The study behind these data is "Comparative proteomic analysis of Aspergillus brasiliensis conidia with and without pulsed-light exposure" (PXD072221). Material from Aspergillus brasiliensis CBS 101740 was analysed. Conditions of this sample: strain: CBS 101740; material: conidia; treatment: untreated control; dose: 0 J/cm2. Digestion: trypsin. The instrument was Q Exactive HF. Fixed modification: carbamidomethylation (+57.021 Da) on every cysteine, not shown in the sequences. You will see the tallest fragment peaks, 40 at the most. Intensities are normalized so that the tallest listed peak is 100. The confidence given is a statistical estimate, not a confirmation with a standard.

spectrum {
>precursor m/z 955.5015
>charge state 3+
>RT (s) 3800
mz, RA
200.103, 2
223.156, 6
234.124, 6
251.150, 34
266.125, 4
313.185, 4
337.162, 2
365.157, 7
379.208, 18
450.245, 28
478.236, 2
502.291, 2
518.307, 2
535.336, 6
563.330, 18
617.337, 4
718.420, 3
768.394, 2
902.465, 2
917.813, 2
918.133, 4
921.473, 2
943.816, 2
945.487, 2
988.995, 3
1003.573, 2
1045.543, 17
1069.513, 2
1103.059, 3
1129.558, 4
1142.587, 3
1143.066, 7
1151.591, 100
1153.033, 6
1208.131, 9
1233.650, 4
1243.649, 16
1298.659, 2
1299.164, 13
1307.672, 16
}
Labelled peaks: y6+ = 718.42, y8+ = 1003.57, y8++ = 502.29, y10+ = 1233.65, y10++ = 617.34, y17++ = 945.49, y18++ = 989.00, y19++ = 1045.54, y20++ = 1103.06, y21++ = 1151.59, y22++ = 1208.13, y23++ = 1243.65, y24++ = 1307.67, b2+ = 251.15, b3+ = 379.21, b4+ = 450.25, b5+ = 563.33, y21-H2O++ = 1142.59, y21-NH3++ = 1143.07, y24-H2O++ = 1298.66, y24-NH3++ = 1299.16, a2+ = 223.16, a5+ = 535.34, int. QA = 200.10, int. HQ = 266.13, int. QAI = 313.19, int. HQA = 337.16
Best match: LHQAIPDLSSAGVLNDTERETPVFVR, probability 0.90
Matched intensity: 89%
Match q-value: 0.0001
Source protein: Catalase (ASPBRDRAFT_35995, A0A1L9UYS1)
Location: 91-116
Residues whose order the peaks leave open: L1-H2, S10-D16, T17-E18, R19-E20, T21-R26